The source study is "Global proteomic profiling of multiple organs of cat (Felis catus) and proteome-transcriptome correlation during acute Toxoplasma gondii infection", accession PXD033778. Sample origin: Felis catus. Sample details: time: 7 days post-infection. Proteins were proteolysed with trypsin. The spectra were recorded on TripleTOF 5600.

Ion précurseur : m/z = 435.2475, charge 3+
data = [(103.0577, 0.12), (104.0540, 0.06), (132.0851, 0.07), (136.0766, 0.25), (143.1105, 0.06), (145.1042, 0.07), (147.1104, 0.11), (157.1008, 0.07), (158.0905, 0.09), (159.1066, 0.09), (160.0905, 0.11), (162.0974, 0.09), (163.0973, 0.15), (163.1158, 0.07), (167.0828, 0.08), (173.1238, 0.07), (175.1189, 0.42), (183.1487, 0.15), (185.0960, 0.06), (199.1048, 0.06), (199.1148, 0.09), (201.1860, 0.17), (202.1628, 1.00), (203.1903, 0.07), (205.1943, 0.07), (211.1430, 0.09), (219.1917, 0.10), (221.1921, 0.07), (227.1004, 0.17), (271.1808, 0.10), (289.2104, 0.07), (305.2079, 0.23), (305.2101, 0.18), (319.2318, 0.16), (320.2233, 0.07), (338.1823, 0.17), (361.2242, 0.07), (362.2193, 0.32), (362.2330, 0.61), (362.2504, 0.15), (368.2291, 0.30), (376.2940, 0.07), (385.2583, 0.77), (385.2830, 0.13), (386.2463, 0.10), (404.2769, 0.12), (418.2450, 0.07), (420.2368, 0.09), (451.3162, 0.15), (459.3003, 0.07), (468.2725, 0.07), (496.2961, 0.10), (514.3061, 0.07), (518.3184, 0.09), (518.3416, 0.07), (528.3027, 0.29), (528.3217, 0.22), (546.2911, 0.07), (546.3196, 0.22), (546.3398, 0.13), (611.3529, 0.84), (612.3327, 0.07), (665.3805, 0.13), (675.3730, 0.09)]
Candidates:
1) [iTRAQ8plex]-GPSFPEPLR: secure
Mods: an iTRAQ 8-plex tag on the N-terminus | Molecular formula: C53[13C]7H94N15[15N]O16 | Calculated monoisotopic mass: 1302.7239 Da | Precursor mass error: -2.5 ppm | Bonds covered: 6 of 8 | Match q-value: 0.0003 | Protein match: Uroporphyrinogen decarboxylase (UROD, A0ABI7ZV93) | Position in protein: 105-113 | Stretches of unproven order: P2-S3, P7-L8
Annotated peaks: [(611.35, "y5"), (385.26, "y3"), (362.23, "b1"), (175.12, "y1"), (368.23, "y3-NH3"), (528.30, "b3-H2O"), (546.32, "b3"), (496.30, "y4-H2O"), (271.18, "y2-NH3"), (158.09, "y1-NH3"), (518.32, "a3"), (675.37, "b4-H2O"), (514.31, "y4")]